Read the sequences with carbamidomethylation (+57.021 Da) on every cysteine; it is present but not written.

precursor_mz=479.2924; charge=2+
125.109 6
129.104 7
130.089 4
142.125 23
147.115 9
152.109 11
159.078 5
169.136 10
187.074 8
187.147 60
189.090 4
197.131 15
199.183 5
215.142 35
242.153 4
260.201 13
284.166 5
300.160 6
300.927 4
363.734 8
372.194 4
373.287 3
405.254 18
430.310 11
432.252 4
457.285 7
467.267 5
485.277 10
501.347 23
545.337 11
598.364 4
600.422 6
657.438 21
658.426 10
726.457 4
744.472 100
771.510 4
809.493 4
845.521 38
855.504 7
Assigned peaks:
y1-H2O	129.104
y1-NH3	130.089
y1	147.115
a2	159.078
b2	187.074
y2	260.201
b3	300.160
y4	432.252
y5	545.337
y6	658.426
y7	771.510
Best hit: GEIIIGDIK, 0.90
Molecular formula: C43H76N10O14
Precursor error: +16.7 ppm
Matched intensity: 15%
Protein: tRNA uridine 5-carboxymethylaminomethyl modification enzyme MnmG (trmF, A0A1D2KGJ1)
Probably mixed in: LTSGVAGLLK [z=2] - b2 215.142, y3 373.287, y4 430.310, y5 501.347, y7 657.438, y8 744.472, y9 845.521

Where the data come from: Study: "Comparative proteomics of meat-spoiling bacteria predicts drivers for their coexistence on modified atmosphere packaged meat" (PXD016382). Sample details: material: bacterial cells; medium: meat simulation medium; time: exponential growth phase. Cleavage enzyme: trypsin. The fragmentation method was HCD, and the measurements were made on Q Exactive HF-X.